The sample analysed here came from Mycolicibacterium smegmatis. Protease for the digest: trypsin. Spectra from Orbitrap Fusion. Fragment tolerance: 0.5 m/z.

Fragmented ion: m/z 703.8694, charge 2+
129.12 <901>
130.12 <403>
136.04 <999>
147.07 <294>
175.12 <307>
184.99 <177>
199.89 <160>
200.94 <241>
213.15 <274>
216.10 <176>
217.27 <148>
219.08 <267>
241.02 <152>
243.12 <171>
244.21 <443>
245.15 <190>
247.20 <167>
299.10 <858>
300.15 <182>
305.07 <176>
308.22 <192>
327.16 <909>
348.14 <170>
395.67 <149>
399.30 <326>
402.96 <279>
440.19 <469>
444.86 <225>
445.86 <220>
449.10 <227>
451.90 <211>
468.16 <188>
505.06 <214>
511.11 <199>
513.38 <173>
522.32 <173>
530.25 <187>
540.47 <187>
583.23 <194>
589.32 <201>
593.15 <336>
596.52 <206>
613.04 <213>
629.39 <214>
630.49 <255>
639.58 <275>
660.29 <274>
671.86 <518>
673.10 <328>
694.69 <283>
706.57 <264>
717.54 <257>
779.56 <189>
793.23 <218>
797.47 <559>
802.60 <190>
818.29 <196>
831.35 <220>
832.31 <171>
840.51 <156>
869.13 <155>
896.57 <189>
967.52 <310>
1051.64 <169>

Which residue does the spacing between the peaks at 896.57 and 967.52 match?
The distance between the peaks is 70.95, which fits the residue mass of alanine (A), 71.04.

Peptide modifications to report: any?
No reportable modification.

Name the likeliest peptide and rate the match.
YYIAVHAVDVEK
Certainty: very high

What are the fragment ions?
y1 +K at 147.07, y5 at 589.32, y6 +A at 660.29, y7 +H at 797.47, y7^2 at 399.30, y8 +V at 896.57, y9 +A at 967.52, b2 +YY at 327.16, b3 +I at 440.19, b4 +A at 511.11, b7 +VHA at 818.29, y1-18 at 129.12, a2 at 299.10

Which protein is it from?
Phospholipid-binding protein, PBP family (MSMEG_4199, A0QZZ0), residues 129 to 140.

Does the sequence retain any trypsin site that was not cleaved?
The peptide contains none.

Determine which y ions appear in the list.
y1, y5, y6, y7, y8 and y9.

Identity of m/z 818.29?
It is b7 at m/z 818.29: the first 7 residues (YYIAVHA), charge 1+.